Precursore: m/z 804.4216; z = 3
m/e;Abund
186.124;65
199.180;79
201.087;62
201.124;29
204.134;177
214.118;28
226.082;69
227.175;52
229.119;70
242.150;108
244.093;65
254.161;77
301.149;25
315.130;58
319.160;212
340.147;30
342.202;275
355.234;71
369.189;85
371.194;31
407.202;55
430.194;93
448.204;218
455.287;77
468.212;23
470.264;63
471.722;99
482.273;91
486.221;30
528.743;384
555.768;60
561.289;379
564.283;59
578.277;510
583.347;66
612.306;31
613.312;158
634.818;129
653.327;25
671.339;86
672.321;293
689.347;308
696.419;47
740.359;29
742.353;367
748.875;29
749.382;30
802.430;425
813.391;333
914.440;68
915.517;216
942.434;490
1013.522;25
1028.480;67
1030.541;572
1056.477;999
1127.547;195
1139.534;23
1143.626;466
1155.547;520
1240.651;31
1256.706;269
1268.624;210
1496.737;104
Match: RPDIMEAENVLLDLIQLEDGK [confident, 99%]
PTMs: none
Mass error: +0.7 ppm
Matched intensity: 96%
Bond coverage: 18 of 20
Precursor neutral mass: 2410.243 Da
Assigned peaks: 186.124 = y2-H2O | 199.180 = int LL-CO | 201.087 = int EA | 201.124 = int DI-CO | 204.134 = y2 | 214.118 = int NV | 226.082 = int EN-H2O | 227.175 = int LL | 229.119 = int DI | 242.150 = int IQ | 244.093 = int EN | 254.161 = b2 | 301.149 = y3-H2O | 315.130 = int AEN | 319.160 = y3 | 342.202 = int LLD | 355.234 = int LIQ | 369.189 = b3 | 371.194 = int QLE | 407.202 = b7^2+ | 430.194 = y4-H2O | 448.204 = y4 | 455.287 = int LLDL | 470.264 = int DLIQ | 471.722 = b8^2+ | 482.273 = b4 | 486.221 = int QLED | 528.743 = b9^2+ | 561.289 = y5 | 578.277 = b10^2+ | 613.312 = b5 | 634.818 = b11^2+ | 671.339 = y6-H2O | 672.321 = y6-NH3 | 689.347 = y6 | 740.359 = b13-NH3^2+ | 742.353 = b6 | 748.875 = b13^2+ | 749.382 = b13^2+ isotope | 802.430 = y7 | 813.391 = b7 | 914.440 = a8 | 915.517 = y8 | 942.434 = b8 | 1013.522 = y9-NH3 | 1028.480 = a9 | 1030.541 = y9 | 1056.477 = b9 | 1127.547 = a10 | 1143.626 = y10 | 1155.547 = b10 | 1256.706 = y11 | 1268.624 = b11 | 1496.737 = b13

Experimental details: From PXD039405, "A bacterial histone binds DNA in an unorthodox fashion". The sample: organism: Bdellovibrio bacteriovorus; material: cells; extract: whole cell extract; method: Q Exactive, HCD, 120 min gradient. Proteolysis: trypsin. Fragmentation | HCD.